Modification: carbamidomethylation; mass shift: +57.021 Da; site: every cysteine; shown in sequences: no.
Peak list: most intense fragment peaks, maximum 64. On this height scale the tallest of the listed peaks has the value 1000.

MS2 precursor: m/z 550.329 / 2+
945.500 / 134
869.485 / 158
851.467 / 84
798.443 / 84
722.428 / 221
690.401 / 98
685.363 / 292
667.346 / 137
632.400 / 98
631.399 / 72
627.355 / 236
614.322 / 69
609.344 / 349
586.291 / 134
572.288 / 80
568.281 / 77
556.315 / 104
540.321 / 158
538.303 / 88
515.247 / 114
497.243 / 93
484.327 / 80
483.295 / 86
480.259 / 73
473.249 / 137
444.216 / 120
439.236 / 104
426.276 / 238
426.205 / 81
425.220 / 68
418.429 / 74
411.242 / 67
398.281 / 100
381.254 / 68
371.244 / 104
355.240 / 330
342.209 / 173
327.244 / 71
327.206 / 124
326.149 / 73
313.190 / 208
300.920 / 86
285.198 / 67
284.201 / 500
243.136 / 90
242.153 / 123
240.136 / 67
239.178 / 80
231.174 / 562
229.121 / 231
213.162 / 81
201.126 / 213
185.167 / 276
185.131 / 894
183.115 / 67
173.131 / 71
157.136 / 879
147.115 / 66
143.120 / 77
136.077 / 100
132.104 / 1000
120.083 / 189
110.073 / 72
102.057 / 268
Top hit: AIVAAGGSIEVI
Estimated probability: 99%
Intensity explained: 64% | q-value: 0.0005 | Order taken from the database: A1-I2, I9-E10
Fragment assignments: 102.06 immonium E | 132.10 y1 | 157.14 a2 | 173.13 int. SI-CO | 183.12 int. SI-H2O | 185.13 b2 | 201.13 int. SI | 213.16 y2-H2O | 229.12 int. EV | 231.17 y2 | 242.15 int. VAA | 243.14 int. IE | 284.20 b3 | 327.24 a4 | 342.21 y3-H2O | 355.24 b4 | 398.28 a5 | 426.28 b5 | 483.30 b6 | 540.32 b7 | 609.34 b8-H2O | 627.36 b8 | 722.43 b9-H2O | 798.44 y9-H2O | 851.47 b10-H2O | 869.49 b10

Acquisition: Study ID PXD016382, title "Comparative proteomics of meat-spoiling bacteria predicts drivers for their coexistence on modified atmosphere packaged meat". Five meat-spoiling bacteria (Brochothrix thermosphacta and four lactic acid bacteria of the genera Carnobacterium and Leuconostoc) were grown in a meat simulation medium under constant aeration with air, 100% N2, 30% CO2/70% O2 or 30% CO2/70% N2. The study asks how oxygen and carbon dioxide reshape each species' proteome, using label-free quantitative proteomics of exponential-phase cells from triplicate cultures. Sample conditions: material: bacterial cells; medium: meat simulation medium; time: exponential growth phase. The sample was digested using trypsin. Acquired on Q Exactive HF-X with HCD.